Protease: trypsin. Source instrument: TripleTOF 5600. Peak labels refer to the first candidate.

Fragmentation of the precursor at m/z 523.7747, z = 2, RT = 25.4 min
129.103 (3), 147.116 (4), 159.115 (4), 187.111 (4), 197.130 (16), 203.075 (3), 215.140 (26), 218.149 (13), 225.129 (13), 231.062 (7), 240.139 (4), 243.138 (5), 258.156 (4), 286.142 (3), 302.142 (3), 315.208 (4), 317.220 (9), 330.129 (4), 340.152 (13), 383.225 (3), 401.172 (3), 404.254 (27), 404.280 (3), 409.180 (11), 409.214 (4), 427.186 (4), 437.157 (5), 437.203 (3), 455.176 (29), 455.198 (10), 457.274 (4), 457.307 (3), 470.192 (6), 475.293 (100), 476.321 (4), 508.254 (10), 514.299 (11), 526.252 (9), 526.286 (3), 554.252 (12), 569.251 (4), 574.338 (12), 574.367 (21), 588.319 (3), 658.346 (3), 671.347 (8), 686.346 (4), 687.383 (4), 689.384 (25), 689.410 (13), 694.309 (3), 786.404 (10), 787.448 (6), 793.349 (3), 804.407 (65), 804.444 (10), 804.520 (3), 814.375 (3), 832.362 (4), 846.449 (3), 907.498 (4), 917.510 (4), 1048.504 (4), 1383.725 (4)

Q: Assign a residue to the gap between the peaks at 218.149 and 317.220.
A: That is a gap of 99.071, so it matches valine (V) (residue mass 99.068).

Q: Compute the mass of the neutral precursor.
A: Take the m/z, subtract 1.00728, multiply what remains by 2, and you get 1045.535 Da.

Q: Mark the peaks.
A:
147.116 → y1
218.149 → y2
317.220 → y3
404.254 → y4
475.293 → y5
574.367 → y6
689.384 → y7
804.407 → y8
917.510 → y9
243.138 → b2
129.103 → y1-H2O
457.274 → y5-H2O
671.347 → y7-H2O
786.404 → y8-H2O
225.129 → b2-H2O
340.152 → b3-H2O
455.176 → b4-H2O
554.252 → b5-H2O
215.140 → a2
159.115 → int SV-CO
187.111 → int SV
231.062 → int DD
286.142 → int DVA
330.129 → int DDV
401.172 → int DDVA

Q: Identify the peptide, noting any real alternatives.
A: ELDDVASVAK - 0.99

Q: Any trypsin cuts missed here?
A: Zero missed sites.

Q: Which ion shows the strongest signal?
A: The peak at m/z 475.293 is y5: the last 5 residues (ASVAK), charge 1+.